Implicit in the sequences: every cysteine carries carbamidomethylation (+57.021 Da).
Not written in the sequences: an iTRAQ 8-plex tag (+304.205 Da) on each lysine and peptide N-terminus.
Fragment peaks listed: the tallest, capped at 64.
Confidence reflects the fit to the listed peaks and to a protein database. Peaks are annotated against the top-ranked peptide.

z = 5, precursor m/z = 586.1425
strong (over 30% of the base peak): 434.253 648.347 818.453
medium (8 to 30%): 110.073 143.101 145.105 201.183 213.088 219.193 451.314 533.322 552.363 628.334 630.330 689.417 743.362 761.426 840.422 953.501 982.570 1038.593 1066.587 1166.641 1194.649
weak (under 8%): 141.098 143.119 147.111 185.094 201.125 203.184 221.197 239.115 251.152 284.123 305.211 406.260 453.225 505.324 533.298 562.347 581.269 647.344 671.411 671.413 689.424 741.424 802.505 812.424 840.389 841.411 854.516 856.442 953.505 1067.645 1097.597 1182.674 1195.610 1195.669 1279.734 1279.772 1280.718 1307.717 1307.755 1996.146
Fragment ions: 451.314 is y_1; 552.363 is y_2; 689.424 is y_3; 802.505 is y_4; 1996.146 is y_15; 434.253 is b_1; 533.322 is b_2; 648.347 is b_3; 761.426 is b_4; 818.453 is b_5; 671.413 is y_3-H2O; 406.260 is a_1; 505.324 is a_2; 213.088 is int PD; 239.115 is int HT; 284.123 is int PDA; 110.073 is Imm-H; 305.211 is intact tag
Shortlist:
1. EVDIGIPDATGRLEILQIHTK [0.99]
Mass error: +0.4 ppm
Share of listed intensity explained: 51%
Bond coverage: 10 of 20
Source protein: Transitional endoplasmic reticulum ATPase (Vcp, Q01853)
Protein positions: 366-386
Order taken from the database: P7-Q17

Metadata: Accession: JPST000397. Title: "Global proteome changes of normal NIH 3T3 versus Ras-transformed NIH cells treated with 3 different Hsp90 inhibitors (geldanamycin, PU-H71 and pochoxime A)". The analysed material came from Mus musculus. Sample conditions: material: cultured fibroblast cells; time: 24 h treatment; medium: DMEM with 10% fetal bovine serum; mixed in run: normal NIH-3T3 and Ras-transformed NIH-3T3 cells treated with vehicle (DMSO), geldanamycin, PU-H71 or pochoxime A. Peptides were generated by digestion with trypsin. Acquisition was done on TripleTOF 5600.